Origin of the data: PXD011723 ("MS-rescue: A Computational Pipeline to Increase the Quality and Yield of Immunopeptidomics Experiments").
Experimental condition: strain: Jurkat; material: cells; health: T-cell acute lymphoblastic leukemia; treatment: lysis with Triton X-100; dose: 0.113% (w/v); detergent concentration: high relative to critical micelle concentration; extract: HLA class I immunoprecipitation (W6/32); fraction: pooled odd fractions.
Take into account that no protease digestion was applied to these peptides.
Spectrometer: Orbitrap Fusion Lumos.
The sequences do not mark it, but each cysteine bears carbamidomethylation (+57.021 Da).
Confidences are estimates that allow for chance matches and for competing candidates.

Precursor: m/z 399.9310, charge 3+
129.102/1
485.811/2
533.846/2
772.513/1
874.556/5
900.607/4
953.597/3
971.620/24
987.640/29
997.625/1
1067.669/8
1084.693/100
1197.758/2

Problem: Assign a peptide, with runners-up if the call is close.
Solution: IPSKSRLKRL (confidence 0.99)

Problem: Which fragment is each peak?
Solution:
- 772.513: y6
- 900.607: y7
- 987.640: y8
- 1084.693: y9
- 533.846: b9(2+)
- 485.811: y8-NH3(2+)
- 1067.669: y9-NH3

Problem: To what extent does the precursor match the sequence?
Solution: The theoretical value, m/z 399.9312, yields a relative error of -0.5 ppm.